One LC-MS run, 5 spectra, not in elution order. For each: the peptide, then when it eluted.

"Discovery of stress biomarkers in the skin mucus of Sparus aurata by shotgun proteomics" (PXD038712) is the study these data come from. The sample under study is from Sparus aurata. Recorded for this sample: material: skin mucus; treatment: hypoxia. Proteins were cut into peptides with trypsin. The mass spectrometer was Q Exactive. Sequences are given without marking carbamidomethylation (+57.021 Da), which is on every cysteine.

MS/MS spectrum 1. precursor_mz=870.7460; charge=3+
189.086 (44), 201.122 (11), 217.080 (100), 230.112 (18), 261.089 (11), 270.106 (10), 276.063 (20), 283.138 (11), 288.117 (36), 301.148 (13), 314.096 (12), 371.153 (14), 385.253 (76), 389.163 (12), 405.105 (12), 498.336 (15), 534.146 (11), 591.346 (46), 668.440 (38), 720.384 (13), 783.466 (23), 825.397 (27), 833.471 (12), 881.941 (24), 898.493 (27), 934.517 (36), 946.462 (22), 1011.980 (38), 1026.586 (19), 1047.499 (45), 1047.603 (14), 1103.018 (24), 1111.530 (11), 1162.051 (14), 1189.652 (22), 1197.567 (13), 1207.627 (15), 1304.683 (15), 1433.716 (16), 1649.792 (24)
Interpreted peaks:
m/z 385.253: y3+ +PLR
m/z 498.336: y4+ +I
m/z 668.440: y6+ +GL
m/z 783.466: y7+ +D
m/z 898.493: y8+ +D
m/z 1026.586: y9+ +K
m/z 1189.652: y10+ +Y
m/z 1304.683: y11+ +D
m/z 1433.716: y12+ +E
m/z 1649.792: y14+ +SE
m/z 825.397: y14++
m/z 881.941: y15++ +L
m/z 946.462: y16++ +E
m/z 1011.980: y17++ +M
m/z 1047.499: y18++ +A
m/z 1111.530: y19++ +Q
m/z 1162.051: y20++ +T
m/z 1197.567: y21++ +A
m/z 217.080: b2+ +SE
m/z 288.117: b3+ +A
m/z 389.163: b4+ +T
m/z 1103.018: y19-NH3++
m/z 270.106: b3-H2O+
m/z 371.153: b4-H2O+
m/z 189.086: a2+
m/z 201.122: int. LS
m/z 230.112: int. TQ
m/z 261.089: int. ME
m/z 283.138: int. ATQ-H2O
m/z 301.148: int. ATQ
Hits:
1) SEATQAMELSEEDYKDDGLIPLR: 99%
Probable second peptide in the scan: DCEECITLEPSFIK, 2+, precursor 870.90. Ions: b2+ 276.063, b3+ 405.105, b4+ 534.146, y5+ 591.346, y6+ 720.384, y7+ 833.471, y8+ 934.517, y9+ 1047.603, y10+ 1207.627
Recorded at 118.0 min

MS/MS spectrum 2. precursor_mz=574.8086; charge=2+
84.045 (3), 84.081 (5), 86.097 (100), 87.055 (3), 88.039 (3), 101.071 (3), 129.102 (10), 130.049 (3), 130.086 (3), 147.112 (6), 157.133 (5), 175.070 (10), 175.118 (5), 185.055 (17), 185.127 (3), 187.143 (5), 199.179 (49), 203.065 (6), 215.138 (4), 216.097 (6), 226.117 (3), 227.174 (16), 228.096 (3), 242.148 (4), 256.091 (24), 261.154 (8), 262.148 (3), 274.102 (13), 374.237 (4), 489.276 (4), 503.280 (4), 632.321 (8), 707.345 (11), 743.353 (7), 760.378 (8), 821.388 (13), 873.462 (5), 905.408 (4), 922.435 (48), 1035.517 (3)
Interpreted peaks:
m/z 175.118: y1+ +R
m/z 262.148: y2+ +S
m/z 489.276: y4+ +NL
m/z 707.345: y6+ +MS
m/z 821.388: y7+ +N
m/z 922.435: y8+ +T
m/z 1035.517: y9+ +I
m/z 227.174: b2+ +II
m/z 905.408: y8-NH3+
m/z 199.179: a2+
m/z 187.143: int. IT-CO
m/z 215.138: int. IT
m/z 216.097: int. TN
m/z 86.097: immonium L/I
m/z 87.055: immonium N
Hits:
1) IITNMSNLSR: 99%
Probable second peptide in the scan: DSALQEELNK, 2+, precursor 573.79. Ions: y1+ 147.112, b2+ 203.065, y2+ 261.154, b3+ 274.102, y3+ 374.237, y4+ 503.280, y5+ 632.321, y6+ 760.378, y7+ 873.462
Recorded at 50.7 min

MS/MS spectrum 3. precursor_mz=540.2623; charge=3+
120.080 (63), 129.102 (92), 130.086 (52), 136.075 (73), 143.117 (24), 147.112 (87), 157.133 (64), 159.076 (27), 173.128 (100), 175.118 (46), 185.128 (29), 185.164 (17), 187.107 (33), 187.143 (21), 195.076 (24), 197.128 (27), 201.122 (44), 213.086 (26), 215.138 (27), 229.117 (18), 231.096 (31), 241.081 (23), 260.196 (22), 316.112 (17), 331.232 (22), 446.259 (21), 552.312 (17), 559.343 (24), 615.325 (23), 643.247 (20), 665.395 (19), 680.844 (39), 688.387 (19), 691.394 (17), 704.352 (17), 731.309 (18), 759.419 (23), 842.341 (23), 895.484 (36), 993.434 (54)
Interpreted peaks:
m/z 147.112: y1+ +K
m/z 260.196: y2+ +L
m/z 331.232: y3+ +A
m/z 446.259: y4+ +D
m/z 559.343: y5+ +L
m/z 688.387: y6+ +E
m/z 759.419: y7+ +A
m/z 615.325: y11++
m/z 680.844: y12++ +M
m/z 129.102: y1-H2O+
m/z 130.086: y1-NH3+
m/z 241.081: b2-H2O+
m/z 643.247: b5-H2O+
m/z 842.341: b7-H2O+
m/z 231.096: a2+
Hits:
1) EEMDRAQAELDALK: 99%
Recorded at 73.5 min

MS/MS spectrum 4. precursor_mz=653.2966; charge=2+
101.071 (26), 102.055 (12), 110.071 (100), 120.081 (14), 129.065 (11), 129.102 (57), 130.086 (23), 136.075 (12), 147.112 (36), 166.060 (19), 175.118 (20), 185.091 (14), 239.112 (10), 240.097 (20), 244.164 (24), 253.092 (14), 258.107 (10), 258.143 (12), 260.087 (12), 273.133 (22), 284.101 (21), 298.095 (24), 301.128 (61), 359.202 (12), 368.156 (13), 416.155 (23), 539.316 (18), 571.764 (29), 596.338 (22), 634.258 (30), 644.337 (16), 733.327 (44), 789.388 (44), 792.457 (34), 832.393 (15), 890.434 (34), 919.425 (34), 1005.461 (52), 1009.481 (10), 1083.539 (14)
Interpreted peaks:
m/z 175.118: y1+ +R
m/z 789.388: y7+
m/z 890.434: y8+ +T
m/z 1005.461: y9+ +D
m/z 571.764: y10++ +H
m/z 301.128: b2+ +YH
m/z 416.155: b3+ +D
m/z 273.133: a2+
m/z 258.143: int. VAS
m/z 102.055: immonium E
m/z 110.071: immonium H
m/z 136.075: immonium Y
Hits:
1) YHDTPEMVASR: 99%
Probable second peptide in the scan: SDGESVVCDSPR, 2+, precursor 654.28. Ions: b3+ 260.087, y3+ 359.202, y5+ 634.258, y6+ 733.327, y7+ 832.393, y8+ 919.425
Recorded at 27.4 min

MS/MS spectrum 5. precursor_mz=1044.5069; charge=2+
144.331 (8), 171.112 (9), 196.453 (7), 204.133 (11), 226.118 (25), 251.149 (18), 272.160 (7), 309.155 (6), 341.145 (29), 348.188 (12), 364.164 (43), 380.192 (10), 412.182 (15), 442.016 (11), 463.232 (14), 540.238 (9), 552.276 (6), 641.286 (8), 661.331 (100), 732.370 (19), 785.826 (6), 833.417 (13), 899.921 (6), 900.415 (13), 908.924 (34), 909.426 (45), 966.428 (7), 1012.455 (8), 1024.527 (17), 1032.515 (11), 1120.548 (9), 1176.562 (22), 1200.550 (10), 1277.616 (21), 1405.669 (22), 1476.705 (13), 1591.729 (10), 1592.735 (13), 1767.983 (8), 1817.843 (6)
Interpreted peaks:
m/z 204.133: y2+ +GK
m/z 364.164: y3+ +C
m/z 463.232: y4+ +V
m/z 661.331: y6+ +PT
m/z 732.370: y7+ +A
m/z 833.417: y8+ +T
m/z 1032.515: y10+ +AQ
m/z 1176.562: y12+ +GS
m/z 1277.616: y13+ +T
m/z 1405.669: y15+ +GA
m/z 1476.705: y16+ +A
m/z 1591.729: y17+ +D
m/z 908.924: y19++ +PQ
m/z 171.112: b2+ +VA
m/z 272.160: b3+ +T
m/z 899.921: y19-H2O++
m/z 900.415: y19-NH3++
m/z 226.118: int. PQ
m/z 341.145: int. PQD
m/z 412.182: int. PQDA
m/z 540.238: int. PQDAGA
m/z 909.426: y19++ iso1
m/z 1592.735: y17+ iso1
Hits:
1) VATPQDAGATGSAQTAPTVCGK: 99%
Recorded at 38.8 min